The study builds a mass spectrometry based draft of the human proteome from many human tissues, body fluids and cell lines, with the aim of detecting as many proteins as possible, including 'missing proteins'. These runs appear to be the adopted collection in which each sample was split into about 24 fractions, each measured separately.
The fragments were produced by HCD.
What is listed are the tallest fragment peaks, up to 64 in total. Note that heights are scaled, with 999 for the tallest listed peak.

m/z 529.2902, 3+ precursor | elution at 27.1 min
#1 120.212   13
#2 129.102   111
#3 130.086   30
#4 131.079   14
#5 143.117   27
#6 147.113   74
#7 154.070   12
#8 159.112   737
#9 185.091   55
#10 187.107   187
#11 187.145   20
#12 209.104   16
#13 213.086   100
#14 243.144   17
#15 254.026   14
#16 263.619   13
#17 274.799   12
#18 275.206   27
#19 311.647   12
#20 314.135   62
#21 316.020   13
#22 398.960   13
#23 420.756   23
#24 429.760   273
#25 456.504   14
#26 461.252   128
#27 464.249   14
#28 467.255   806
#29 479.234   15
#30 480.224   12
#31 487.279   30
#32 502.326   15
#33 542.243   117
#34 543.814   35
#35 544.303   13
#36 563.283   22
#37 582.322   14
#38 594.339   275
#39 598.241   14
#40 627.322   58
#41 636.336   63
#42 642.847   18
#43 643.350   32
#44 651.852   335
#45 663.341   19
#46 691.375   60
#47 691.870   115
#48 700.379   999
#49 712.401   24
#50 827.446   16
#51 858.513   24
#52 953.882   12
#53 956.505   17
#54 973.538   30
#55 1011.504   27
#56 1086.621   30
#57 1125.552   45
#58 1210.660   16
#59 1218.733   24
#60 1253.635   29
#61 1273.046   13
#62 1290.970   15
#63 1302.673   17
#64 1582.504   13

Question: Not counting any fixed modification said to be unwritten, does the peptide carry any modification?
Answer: No, there is none to report.

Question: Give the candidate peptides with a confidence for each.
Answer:
- SVPDTIDERAINKK, almost certain

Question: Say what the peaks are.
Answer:
* 147.11 = y1 +K
* 275.21 = y2 +K
* 858.51 = y7
* 429.76 = y7(2+)
* 973.54 = y8 +D
* 1086.62 = y9 +I
* 543.81 = y9(2+)
* 594.34 = y10(2+) +T
* 651.85 = y11(2+) +D
* 700.38 = y12(2+) +P
* 467.26 = y12(3+)
* 187.11 = b2 +SV
* 129.10 = y1-H2O
* 130.09 = y1-NH3
* 420.76 = y7-H2O(2+)
* 956.51 = y8-NH3
* 642.85 = y11-H2O(2+)
* 691.38 = y12-H2O(2+)
* 691.87 = y12-NH3(2+)
* 159.11 = a2
* 185.09 = internal PD-CO
* 213.09 = internal PD
* 243.14 = internal NK
* 314.14 = internal PDT
* 542.24 = internal PDTID